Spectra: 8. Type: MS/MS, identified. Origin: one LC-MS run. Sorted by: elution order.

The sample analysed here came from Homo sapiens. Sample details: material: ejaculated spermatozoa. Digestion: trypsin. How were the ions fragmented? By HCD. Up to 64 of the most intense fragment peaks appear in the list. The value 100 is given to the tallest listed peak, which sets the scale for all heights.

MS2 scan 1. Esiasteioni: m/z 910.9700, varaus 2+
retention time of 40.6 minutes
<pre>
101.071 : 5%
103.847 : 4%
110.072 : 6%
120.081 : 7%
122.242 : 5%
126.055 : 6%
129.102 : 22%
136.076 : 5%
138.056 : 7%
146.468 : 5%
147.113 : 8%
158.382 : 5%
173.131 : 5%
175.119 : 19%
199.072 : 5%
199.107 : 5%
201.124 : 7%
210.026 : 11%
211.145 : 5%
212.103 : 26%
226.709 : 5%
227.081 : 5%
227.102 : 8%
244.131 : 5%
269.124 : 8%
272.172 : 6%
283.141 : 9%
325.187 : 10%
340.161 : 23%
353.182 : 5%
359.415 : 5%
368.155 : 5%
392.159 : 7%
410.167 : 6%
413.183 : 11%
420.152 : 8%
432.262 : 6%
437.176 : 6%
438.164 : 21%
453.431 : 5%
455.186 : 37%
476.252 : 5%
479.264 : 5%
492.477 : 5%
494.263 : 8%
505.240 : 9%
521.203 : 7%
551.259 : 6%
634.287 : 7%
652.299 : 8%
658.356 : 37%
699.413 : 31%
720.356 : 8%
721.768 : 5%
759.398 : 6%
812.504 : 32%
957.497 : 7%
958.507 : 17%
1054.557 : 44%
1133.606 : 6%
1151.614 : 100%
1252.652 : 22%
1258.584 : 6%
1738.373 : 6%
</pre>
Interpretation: DGPNALTPPPTTPEWVK via the M+1 peak [high, 90%]
PTMs: none
Elemental formula: C83H126N20O26
Stretches of unproven order: D1-A5, P10-T11, P13-E14, W15-V16
Peaks accounted for: 129.102 y(1)-H2O+, 147.113 y(1)+, 199.107 int. TP, 212.103 int. PN, 227.102 int. PE, 269.124 int. GPN, 283.141 int. PNA, 340.161 int. GPNA, 413.183 int. PEW, 432.262 y(3)+, 437.176 b(5)-H2O+, 438.164 b(5)-NH3+, 455.186 b(5)+, 479.264 y(8)++, 494.263 int. PPPTT, 652.299 b(7)-NH3+, 658.356 y(5)+, 759.398 y(6)+, 957.497 y(8)+, 958.507 y(8)+ 13C, 1054.557 y(9)+, 1133.606 y(10)-H2O+, 1151.614 y(10)+, 1252.652 y(11)+

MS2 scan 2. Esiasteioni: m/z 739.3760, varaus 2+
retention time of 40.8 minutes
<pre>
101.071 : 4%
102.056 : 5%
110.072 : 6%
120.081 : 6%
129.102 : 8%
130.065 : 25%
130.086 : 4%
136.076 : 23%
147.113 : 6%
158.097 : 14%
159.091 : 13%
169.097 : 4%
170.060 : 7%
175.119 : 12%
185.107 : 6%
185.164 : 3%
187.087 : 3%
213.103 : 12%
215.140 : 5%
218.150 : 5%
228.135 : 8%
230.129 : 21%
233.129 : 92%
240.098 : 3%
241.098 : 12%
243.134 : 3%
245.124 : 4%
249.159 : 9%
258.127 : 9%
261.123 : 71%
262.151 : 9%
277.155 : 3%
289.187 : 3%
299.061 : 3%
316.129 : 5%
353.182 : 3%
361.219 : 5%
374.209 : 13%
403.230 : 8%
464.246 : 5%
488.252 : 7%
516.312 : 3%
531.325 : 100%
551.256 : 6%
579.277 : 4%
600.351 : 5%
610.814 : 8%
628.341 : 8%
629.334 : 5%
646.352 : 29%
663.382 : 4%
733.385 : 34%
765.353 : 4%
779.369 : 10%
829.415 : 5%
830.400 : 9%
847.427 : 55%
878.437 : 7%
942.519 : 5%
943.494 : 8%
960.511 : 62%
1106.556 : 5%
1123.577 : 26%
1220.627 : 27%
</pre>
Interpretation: WAPYLNSN[Deamidated]GLVSR [very high, 99%]
PTMs: deamidation on N8
Elemental formula: C67H100N18O20
From protein: Dynein regulatory complex subunit 7 (DRC7, Q8IY82)
Residues: 449-461
Stretches of unproven order: W1-A2, G9-L10
Peaks accounted for: 136.076 imm. Y, 159.091 imm. W, 169.097 int. AP, 175.119 y(1)+, 228.135 int. LN, 230.129 a(2)+, 233.129 int. PY-CO, 245.124 y(2)-NH3+, 249.159 int. YL-CO, 258.127 b(2)+, 261.123 int. PY, 262.151 y(2)+, 277.155 int. YL, 361.219 y(3)+, 374.209 int. PYL, 488.252 int. PYLN, 531.325 y(5)+, 610.814 y(11)++, 628.341 y(6)-H2O+, 646.352 y(6)+, 733.385 y(7)+, 829.415 y(8)-H2O+, 830.400 y(8)-NH3+, 847.427 y(8)+, 943.494 y(9)-NH3+, 960.511 y(9)+, 1106.556 y(10)-NH3+, 1123.577 y(10)+, 1220.627 y(11)+

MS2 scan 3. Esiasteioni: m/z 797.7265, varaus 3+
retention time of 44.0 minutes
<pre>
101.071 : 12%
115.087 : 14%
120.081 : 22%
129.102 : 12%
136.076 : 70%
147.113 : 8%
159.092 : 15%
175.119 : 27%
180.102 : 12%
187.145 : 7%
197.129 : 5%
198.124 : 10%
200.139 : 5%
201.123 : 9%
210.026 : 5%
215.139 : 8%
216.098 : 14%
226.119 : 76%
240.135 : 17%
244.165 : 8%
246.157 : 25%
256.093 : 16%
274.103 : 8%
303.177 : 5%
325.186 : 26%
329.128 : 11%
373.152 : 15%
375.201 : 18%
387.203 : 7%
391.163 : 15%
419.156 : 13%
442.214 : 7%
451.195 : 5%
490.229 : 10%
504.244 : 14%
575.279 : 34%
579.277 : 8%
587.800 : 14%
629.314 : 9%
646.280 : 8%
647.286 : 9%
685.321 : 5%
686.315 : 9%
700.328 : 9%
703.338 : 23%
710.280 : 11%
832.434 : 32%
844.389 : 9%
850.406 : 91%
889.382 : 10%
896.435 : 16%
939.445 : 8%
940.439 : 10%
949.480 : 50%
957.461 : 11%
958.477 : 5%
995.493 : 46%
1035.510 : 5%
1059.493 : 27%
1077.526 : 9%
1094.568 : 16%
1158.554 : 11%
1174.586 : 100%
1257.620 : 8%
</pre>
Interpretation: GSLSQQENLLM[Oxidation]PQVFQAEEAR [very high, 99%]
PTMs: oxidation on M11
Elemental formula: C101H163N29O36S
From protein: Radial spoke head protein 6 homolog A (RSPH6A, Q9H0K4)
Residues: 61-81
Stretches of unproven order: G1-N8, L10-M11
Peaks accounted for: 101.071 imm. Q, 120.081 imm. F, 175.119 y(1)+, 198.124 int. PQ-CO, 201.123 int. SL, 216.098 int. SQ, 226.119 int. PQ, 240.135 b(3)-H2O+, 246.157 y(2)+, 325.186 int. PQV, 373.152 int. M[Oxidation]PQ, 375.201 y(3)+, 504.244 y(4)+, 575.279 y(5)+, 579.277 y(10)-NH3++, 587.800 y(10)++, 685.321 y(6)-H2O+, 686.315 y(6)-NH3+, 703.338 y(6)+, 844.389 b(8)+, 850.406 y(7)+, 939.445 b(9)-H2O+, 940.439 b(9)-NH3+, 949.480 y(8)+, 957.461 b(9)+, 1077.526 y(9)+, 1158.554 y(20)-H2O++, 1174.586 y(10)+, 1257.620 y(11)-CH4SO+

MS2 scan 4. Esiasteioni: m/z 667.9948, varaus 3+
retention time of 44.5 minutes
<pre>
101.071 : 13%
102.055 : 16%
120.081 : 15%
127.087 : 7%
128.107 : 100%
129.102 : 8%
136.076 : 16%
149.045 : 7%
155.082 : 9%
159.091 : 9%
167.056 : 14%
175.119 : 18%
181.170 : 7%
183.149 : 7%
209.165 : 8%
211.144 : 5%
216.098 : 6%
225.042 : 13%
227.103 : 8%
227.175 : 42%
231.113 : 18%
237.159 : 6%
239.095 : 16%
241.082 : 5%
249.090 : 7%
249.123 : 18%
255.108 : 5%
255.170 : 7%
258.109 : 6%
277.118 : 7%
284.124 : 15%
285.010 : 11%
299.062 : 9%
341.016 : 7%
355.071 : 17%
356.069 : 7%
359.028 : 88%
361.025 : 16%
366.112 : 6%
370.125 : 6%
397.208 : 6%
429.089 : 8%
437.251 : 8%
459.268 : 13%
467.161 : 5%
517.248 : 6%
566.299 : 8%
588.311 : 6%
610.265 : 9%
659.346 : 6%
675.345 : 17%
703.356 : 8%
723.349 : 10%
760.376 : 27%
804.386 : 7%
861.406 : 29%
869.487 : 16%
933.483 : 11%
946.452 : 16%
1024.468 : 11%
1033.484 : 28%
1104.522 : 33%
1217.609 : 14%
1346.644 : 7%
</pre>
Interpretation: [Acetyl]-LVGSQEELASWGHEYVR [very high, 99%]
PTMs: acetylation on the N-terminus
Elemental formula: C89H132N24O29
From protein: 26S proteasome non-ATPase regulatory subunit 2 (PSMD2, Q13200)
Residues: 144-160
Stretches of unproven order: L1-V2, G3-E6, Y15-V16
Peaks accounted for: 101.071 imm. Q, 102.055 imm. E, 128.107 a(1)+, 136.076 imm. Y, 159.091 imm. W, 175.119 y(1)+, 227.175 a(2)+, 237.159 b(2)-H2O+, 255.170 b(2)+, 437.251 y(3)+, 517.248 y(8)++, 566.299 y(4)+, 703.356 y(5)+, 760.376 y(6)+, 946.452 y(7)+, 1033.484 y(8)+, 1104.522 y(9)+, 1217.609 y(10)+, 1346.644 y(11)+

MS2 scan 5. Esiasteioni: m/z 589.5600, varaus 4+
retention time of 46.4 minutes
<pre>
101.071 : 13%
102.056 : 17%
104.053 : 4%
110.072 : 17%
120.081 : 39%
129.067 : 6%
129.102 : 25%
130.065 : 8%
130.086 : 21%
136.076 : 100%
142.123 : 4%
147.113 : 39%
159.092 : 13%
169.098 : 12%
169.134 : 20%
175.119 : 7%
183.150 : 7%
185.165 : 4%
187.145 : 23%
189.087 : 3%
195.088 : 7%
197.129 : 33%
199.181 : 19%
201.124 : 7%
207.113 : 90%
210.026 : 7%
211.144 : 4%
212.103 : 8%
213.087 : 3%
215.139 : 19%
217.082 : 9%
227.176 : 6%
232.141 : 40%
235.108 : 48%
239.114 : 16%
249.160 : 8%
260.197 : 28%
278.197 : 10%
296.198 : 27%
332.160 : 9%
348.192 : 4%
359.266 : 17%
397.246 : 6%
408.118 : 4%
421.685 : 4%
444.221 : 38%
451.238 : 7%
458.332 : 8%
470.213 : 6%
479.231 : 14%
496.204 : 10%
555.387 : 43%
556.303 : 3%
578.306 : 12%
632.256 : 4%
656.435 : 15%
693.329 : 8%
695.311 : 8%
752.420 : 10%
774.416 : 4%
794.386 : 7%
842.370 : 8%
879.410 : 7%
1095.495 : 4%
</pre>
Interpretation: AYITDGGLNHVWDQETPVVLK [high, 90%]
PTMs: none
Elemental formula: C107H163N27O33
From protein: Dynein axonemal heavy chain 8 (DNAH8, Q96JB1)
Residues: 299-319
Stretches of unproven order: A1-Y2, T4-E15
Peaks accounted for: 101.071 imm. Q, 102.056 imm. E, 110.072 imm. H, 129.102 y(1)-H2O+, 130.086 y(1)-NH3+, 136.076 imm. Y, 147.113 y(1)+, 159.092 imm. W, 169.134 int. PV-CO, 187.145 int. IT-CO, 189.087 int. TD-CO, 197.129 int. PV, 207.113 a(2)+, 215.139 int. IT, 217.082 int. TD, 235.108 b(2)+, 260.197 y(2)+, 278.197 y(5)++, 296.198 int. PVV, 348.192 b(3)+, 359.266 y(3)+, 397.246 int. TPVV, 458.332 y(4)+, 555.387 y(5)+, 656.435 y(6)+

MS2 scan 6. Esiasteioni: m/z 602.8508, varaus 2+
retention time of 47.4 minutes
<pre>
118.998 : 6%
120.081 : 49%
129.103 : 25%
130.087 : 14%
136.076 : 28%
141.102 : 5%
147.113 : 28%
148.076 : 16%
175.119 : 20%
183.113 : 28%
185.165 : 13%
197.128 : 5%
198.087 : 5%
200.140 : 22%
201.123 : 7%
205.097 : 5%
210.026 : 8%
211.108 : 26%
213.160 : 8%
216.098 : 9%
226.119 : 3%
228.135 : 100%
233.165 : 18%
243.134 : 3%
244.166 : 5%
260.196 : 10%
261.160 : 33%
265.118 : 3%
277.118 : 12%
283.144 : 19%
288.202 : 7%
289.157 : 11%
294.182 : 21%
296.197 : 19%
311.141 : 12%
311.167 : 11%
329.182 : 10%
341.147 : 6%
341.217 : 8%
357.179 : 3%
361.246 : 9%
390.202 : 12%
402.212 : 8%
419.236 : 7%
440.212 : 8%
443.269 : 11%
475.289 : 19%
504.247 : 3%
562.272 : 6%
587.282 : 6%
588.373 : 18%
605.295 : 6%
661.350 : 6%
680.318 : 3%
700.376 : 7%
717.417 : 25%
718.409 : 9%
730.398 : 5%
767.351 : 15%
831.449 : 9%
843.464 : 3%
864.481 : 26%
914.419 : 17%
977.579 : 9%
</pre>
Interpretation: LNLFEINTIK [very high, 99%]
PTMs: none
Elemental formula: C56H93N13O16
From protein: Coiled-coil domain-containing protein 175 (CCDC175, P0C221)
Residues: 127-136
Stretches of unproven order: L1-N2
Peaks accounted for: 120.081 imm. F, 129.103 y(1)-H2O+, 130.087 y(1)-NH3+, 147.113 y(1)+, 198.087 int. NT-H2O, 200.140 a(2)+, 211.108 b(2)-NH3+, 216.098 int. NT, 228.135 b(2)+, 233.165 int. LF-CO, 243.134 int. EI, 260.196 y(2)+, 261.160 int. LF, 277.118 int. FE, 329.182 int. INT, 341.217 b(3)+, 357.179 int. EIN, 361.246 y(3)+, 390.202 int. LFE, 475.289 y(4)+, 504.247 int. NLFE, 588.373 y(5)+, 717.417 y(6)+, 864.481 y(7)+

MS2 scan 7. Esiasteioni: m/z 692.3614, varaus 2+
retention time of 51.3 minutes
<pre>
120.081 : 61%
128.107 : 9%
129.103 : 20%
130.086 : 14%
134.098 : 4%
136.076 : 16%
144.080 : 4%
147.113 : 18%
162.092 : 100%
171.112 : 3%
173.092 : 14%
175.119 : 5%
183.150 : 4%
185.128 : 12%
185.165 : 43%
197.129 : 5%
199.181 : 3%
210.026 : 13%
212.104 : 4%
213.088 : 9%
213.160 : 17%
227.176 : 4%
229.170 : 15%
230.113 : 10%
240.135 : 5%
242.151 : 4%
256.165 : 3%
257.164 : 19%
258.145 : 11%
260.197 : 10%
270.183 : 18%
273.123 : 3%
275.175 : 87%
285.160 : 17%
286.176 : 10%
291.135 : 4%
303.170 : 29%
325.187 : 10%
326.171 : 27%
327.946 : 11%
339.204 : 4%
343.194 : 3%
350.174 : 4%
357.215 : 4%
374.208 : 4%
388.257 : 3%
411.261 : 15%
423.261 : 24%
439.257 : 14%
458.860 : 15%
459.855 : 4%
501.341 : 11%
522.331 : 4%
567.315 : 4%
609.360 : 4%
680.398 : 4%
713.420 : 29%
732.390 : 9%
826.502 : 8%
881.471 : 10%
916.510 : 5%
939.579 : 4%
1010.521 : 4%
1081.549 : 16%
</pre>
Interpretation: [Acetyl]-FLAENSASVYIK [very high, 99%]
PTMs: acetylation on the N-terminus
Elemental formula: C64H98N14O20
From protein: Cullin-3 (CUL3, Q13618)
Residues: 224-235
Stretches of unproven order: F1-L2, N5-S6
Peaks accounted for: 120.081 imm. F, 129.103 y(1)-H2O+, 130.086 y(1)-NH3+, 136.076 imm. Y, 147.113 y(1)+, 162.092 a(1)+, 185.128 int. LA, 240.135 int. ASV-H2O, 258.145 int. ASV, 260.197 y(2)+, 275.175 a(2)+, 285.160 b(2)-H2O+, 303.170 b(2)+, 350.174 int. SVY, 374.208 b(3)+, 423.261 y(3)+, 522.331 y(4)+, 609.360 y(5)+, 680.398 y(6)+, 881.471 y(8)+, 1010.521 y(9)+, 1081.549 y(10)+

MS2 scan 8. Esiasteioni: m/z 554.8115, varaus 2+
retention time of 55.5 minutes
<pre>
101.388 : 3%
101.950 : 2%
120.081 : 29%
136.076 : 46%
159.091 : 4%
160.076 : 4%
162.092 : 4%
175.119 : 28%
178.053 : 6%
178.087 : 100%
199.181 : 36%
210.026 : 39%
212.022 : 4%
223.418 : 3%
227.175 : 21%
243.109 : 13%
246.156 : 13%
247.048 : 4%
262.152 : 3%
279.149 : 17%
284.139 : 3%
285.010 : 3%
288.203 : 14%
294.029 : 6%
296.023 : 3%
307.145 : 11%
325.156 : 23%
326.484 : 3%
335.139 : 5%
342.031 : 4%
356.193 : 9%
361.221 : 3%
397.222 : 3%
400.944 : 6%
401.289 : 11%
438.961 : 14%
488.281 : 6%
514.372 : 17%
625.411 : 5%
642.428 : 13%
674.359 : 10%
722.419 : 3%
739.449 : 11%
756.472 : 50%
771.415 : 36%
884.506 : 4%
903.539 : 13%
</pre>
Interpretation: [Acetyl]-YFNQLILR [very high, 99%]
PTMs: acetylation on the N-terminus
Elemental formula: C53H81N13O13
From protein: Coiled-coil domain-containing protein 40 (CCDC40, Q4G0X9)
Residues: 648-655
Stretches of unproven order: none
Peaks accounted for: 120.081 imm. F, 136.076 imm. Y, 175.119 y(1)+, 178.087 a(1)+, 199.181 int. LI-CO, 227.175 int. LI, 243.109 int. NQ, 288.203 y(2)+, 325.156 a(2)+, 335.139 b(2)-H2O+, 356.193 int. NQL, 401.289 y(3)+, 514.372 y(4)+, 625.411 y(5)-NH3+, 642.428 y(5)+, 739.449 y(6)-NH3+, 756.472 y(6)+, 903.539 y(7)+